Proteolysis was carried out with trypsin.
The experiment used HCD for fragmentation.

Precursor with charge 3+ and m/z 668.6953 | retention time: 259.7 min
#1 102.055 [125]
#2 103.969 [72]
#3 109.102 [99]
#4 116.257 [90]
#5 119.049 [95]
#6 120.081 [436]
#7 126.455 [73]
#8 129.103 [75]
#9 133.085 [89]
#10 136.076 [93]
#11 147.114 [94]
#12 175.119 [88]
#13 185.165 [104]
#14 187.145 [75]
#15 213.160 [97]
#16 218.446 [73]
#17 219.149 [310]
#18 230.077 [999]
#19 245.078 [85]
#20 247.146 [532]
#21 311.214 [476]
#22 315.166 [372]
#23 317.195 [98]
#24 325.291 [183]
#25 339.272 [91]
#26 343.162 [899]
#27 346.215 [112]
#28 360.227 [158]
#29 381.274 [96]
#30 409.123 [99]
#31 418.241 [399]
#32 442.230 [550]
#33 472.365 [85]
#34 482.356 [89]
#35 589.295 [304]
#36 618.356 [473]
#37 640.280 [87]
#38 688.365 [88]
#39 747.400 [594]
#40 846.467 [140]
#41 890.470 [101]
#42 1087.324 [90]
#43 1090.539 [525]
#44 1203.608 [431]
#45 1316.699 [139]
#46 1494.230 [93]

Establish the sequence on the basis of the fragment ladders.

The 3+ precursor ion, m/z 668.6953, has neutral mass 2003.064 Da.

y series, C-terminal end first, starting from the mass of water plus a proton (19.018):
y1 175.119: +156.101 = R
y3 317.195: +142.076 = a gap consistent with A + A
y4 418.241: +101.046 = T
y6 618.356: +200.115 = a gap that fits L/I + S, or T + V (order open)
y7 747.400: +129.044 = E
y8 846.467: +99.067 = V
y10 1090.539: +244.072 = a gap that fits D + E, or M(+15.99) + P (order open)
y11 1203.608: +113.069 = L/I
y12 1316.699: +113.091 = L/I
From the last y ion to the whole peptide (MH+): 687.37 = residues not identified by this step

b-ion ladder, read starting at the N-terminus, from a single proton (1.007):
b2 230.077: +229.070 = a gap that fits D + N (order open)
b3 343.162: +113.085 = L/I
b4 442.230: +99.068 = V
b5 589.295: +147.065 = F
b6 688.365: +99.070 = V

Result: (229.070 Da)LVFVLL(244.072 Da)VE(200.115 Da)T(142.076 Da)R, incomplete where a mass is shown. L = Leu or Ile.

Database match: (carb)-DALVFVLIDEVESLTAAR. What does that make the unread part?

(carb)-DA accounts for the 229.070 gap (calc. 229.070).
DE accounts for the 244.072 gap (calc. 244.070).
SL accounts for the 200.115 gap (calc. 200.116).
AA accounts for the 142.076 gap (calc. 142.074).
The whole peptide comes to 2003.058 Da, against 2003.064 measured.

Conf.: 0.99
Peaks accounted for:
* 102.055 = imm(E)
* 120.081 = imm(F)
* 175.119 = y1
* 185.165 = internal LV-CO
* 213.160 = internal LV
* 219.149 = internal VF-CO
* 230.077 = b2
* 245.078 = internal DE
* 247.146 = internal VF
* 315.166 = a3
* 317.195 = y3
* 343.162 = b3
* 346.215 = internal VFV
* 360.227 = internal LVF
* 418.241 = y4
* 442.230 = b4
* 589.295 = b5
* 618.356 = y6
* 688.365 = b6
* 747.400 = y7
* 846.467 = y8
* 1090.539 = y10
* 1203.608 = y11
* 1316.699 = y12